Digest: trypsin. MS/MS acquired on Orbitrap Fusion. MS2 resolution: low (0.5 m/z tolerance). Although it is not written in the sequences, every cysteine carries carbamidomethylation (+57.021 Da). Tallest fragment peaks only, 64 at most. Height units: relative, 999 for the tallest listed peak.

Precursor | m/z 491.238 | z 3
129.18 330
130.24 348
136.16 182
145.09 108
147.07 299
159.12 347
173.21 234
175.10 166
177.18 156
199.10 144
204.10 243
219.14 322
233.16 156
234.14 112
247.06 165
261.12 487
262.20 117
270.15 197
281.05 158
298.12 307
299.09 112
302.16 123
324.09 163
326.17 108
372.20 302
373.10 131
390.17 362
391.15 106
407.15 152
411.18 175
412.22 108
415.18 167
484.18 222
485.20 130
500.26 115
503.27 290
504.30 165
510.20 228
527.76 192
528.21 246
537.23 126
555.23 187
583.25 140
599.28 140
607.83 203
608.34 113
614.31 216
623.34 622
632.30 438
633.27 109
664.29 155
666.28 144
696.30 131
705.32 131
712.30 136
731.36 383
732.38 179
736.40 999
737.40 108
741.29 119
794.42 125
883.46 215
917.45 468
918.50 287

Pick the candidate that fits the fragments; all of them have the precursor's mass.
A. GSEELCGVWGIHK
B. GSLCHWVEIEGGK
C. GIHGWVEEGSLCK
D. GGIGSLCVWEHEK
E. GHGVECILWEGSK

Option B: GSLCHWVEIEGGK. Matching the b and y ions to the spectrum gives 4 for A, 15 for B, 4 for C, 3 for D and 2 for E.

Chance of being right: 99%
What each peak is: {"b2": 145.09, "y1": 147.07, "imm W": 159.12, "y2": 204.10, "y3": 261.12, "y4-H2O": 372.20, "y4": 390.17, "y4 iso1": 391.15, "y5": 503.27, "y9++": 528.21, "b5-H2O": 537.23, "b5": 555.23, "y10++": 607.83, "y6": 632.30, "y6 iso1": 633.27, "y11++": 664.29, "y7": 731.36, "y7 iso1": 732.38, "b6": 741.29, "y8": 917.45, "y8 iso1": 918.50}